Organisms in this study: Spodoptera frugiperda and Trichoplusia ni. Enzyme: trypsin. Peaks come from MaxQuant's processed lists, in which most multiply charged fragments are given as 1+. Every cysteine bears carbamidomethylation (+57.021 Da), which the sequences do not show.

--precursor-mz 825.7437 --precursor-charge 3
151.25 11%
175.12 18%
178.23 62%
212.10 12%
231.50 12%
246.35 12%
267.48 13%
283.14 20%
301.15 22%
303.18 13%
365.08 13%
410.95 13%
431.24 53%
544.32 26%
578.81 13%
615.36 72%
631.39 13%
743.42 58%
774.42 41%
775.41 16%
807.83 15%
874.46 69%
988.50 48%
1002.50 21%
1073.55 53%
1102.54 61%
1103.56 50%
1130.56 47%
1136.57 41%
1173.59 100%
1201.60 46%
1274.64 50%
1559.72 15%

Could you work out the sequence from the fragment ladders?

For precursor m/z 825.7437 and charge 3+: neutral mass 2474.209 Da.

y ions read from the C-terminal end; the starting point is water plus a proton (19.018):
y1 175.12: +156.10 = R
y2 303.18: +128.06 = Q
y3 431.24: +128.06 = Q
y4 544.32: +113.08 = L/I
y5 615.36: +71.04 = A
y6 743.42: +128.06 = Q
y7 874.46: +131.04 = M
y8 988.50: +114.04 = N
y9 1102.54: +114.04 = N
y10 1173.59: +71.05 = A
y11 1274.64: +101.05 = T
Difference between MH+ and the last y ion: 1200.58 = a stretch that the mass alone does not identify

From a start of one proton (1.007), the b ions read from the N-terminal end:
b 774.42: +773.41 = a stretch that the mass alone does not identify
b 1002.50: +228.08 = maybe M + P, or N + N; order not shown
b 1073.55: +71.05 = A
b 1130.56: +57.01 = G
b 1201.60: +71.04 = A

Partial sequence: [gap 773.41][gap 228.08]AGATANNMQALQQR. Each L may be isoleucine.

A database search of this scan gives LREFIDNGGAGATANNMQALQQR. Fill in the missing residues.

773.41 Da is LREFID, whose residues add up to 773.407.
228.08 Da is NGG, whose residues add up to 228.086.
Its calculated mass is 2474.208 Da, and the precursor gives 2474.209.

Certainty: 99%
Marked peaks: y1 175.12, int AGAT 301.15, y2 303.18, y3 431.24, y4 544.32, y5 615.36, y6 743.42, b6 774.42, y7 874.46, y8 988.50, b9 1002.50, b10 1073.55, y9 1102.54, b11 1130.56, y10 1173.59, b12 1201.60, y11 1274.64